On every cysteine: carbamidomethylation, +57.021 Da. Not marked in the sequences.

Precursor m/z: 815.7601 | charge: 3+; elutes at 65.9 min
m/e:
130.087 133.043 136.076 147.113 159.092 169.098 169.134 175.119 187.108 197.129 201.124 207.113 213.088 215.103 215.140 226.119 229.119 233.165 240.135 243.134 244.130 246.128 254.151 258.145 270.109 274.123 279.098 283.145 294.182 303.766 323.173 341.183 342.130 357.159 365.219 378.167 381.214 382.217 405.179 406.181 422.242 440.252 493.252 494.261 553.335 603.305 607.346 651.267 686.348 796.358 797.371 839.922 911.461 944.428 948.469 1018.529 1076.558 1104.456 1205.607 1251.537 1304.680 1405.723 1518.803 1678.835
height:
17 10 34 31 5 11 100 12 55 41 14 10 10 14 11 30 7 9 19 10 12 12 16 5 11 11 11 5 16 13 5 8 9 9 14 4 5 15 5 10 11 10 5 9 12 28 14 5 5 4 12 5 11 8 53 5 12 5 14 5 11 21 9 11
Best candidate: DVPVGSVICITVEKPEDIEAFK
Estimated probability: 99%
Other candidates: none
Modifications: only the fixed ones | Chemical formula: C109H177N25O36S | Calculated mass: 2444.2509 Da | Protein: Acetyltransferase component of pyruvate dehydrogenase complex (DLAT, A0A9L0TBB9) | Residues: 156-177 | Protein's organism: Equus caballus | Order not fixed by the main ion series: D1-V2, P3-I8, P15-D17
Annotated peaks: 130.087 is y1-NH3, 133.043 is imm C(cam), 147.113 is y1, 187.108 is a2, 215.103 is b2, 226.119 is int. VGS-H2O, 244.130 is int. VGS, 254.151 is int. PVG, 294.182 is y2, 341.183 is int. PVGS, 342.130 is int. PED, 365.219 is y3, 440.252 is int. PVGSV, 494.261 is y4, 553.335 is int. PVGSVI, 603.305 is y10++, 607.346 is y5, 839.922 is y14++, 948.469 is y8, 1076.558 is y9, 1205.607 is y10, 1304.680 is y11, 1405.723 is y12, 1518.803 is y13, 1678.835 is y14

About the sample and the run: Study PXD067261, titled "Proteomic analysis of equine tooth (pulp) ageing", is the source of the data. Material from Equus caballus was analysed. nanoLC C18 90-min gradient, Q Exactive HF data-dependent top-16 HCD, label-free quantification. Recorded for this sample: material: dental pulp of cheek tooth; extract: guanidine hydrochloride extract. The peptides result from digestion with trypsin. The data come from Q Exactive HF.